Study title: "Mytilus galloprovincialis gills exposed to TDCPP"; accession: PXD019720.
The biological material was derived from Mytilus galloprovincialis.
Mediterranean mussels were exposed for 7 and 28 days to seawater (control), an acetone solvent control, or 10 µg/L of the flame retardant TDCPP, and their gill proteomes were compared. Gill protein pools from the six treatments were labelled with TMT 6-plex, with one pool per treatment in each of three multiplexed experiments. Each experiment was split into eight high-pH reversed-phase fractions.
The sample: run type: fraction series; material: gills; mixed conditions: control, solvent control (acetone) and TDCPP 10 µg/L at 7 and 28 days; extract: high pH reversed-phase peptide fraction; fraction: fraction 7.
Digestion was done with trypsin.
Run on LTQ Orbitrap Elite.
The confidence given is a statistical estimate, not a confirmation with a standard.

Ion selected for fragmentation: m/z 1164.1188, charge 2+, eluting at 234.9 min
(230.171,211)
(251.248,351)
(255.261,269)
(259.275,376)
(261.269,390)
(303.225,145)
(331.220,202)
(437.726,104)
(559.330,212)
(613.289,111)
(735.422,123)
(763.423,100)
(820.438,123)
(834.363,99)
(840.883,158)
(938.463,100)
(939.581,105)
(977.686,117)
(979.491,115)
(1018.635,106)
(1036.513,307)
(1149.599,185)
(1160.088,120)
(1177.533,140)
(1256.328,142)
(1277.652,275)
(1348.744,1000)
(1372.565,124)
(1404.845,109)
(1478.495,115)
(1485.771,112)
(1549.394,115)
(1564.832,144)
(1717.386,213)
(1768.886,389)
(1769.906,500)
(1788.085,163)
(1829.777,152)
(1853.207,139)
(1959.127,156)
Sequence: [+229.1629]-TLDGFTDGLQMLQYINLR
Probability correct: 0.90
Runners-up: none in contention
Molecular formula: C101[13C]4H168N25[15N]O31S
Share of listed intensity explained: 42%
Backbone bonds with an ion: 7 of 17
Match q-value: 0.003
Peaks accounted for: 230.171 tag ion; 303.225 a1; 331.220 b1; 559.330 b3; 735.422 a5; 763.423 b5; 979.491 b7; 1036.513 b8; 1149.599 b9; 1277.652 b10; 1348.744 y11; 1564.832 y13; 1768.886 y15